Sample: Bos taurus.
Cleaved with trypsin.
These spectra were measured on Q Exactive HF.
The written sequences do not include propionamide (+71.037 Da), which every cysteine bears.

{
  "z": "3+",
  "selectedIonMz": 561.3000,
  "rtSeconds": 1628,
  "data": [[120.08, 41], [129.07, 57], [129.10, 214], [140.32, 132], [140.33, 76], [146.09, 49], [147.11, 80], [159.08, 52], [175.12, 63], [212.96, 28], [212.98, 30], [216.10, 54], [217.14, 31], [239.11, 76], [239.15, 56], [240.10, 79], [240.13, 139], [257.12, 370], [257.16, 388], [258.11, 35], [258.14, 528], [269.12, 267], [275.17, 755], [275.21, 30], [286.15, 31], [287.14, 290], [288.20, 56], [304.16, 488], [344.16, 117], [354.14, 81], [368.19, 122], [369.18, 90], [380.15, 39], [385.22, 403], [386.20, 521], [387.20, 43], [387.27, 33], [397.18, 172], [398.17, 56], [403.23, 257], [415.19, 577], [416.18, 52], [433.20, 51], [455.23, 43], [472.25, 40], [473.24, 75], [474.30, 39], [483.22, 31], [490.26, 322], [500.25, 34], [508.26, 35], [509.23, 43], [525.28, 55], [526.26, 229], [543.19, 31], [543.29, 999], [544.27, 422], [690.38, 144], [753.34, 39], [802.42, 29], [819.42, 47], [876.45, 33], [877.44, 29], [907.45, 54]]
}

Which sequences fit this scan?
EKLHAVNAEESSVLR
Posterior probability: 0.99

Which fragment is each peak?
y1 (175.12) | b2-H2O (240.13) | b2 (258.14) | y2 (288.20) | y3 (387.27) | y4 (474.30) | y6 (690.38) | y7 (819.42)

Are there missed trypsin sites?
1 found, after K2.

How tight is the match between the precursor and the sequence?
Theory gives m/z 561.3004; the error is then -0.8 ppm.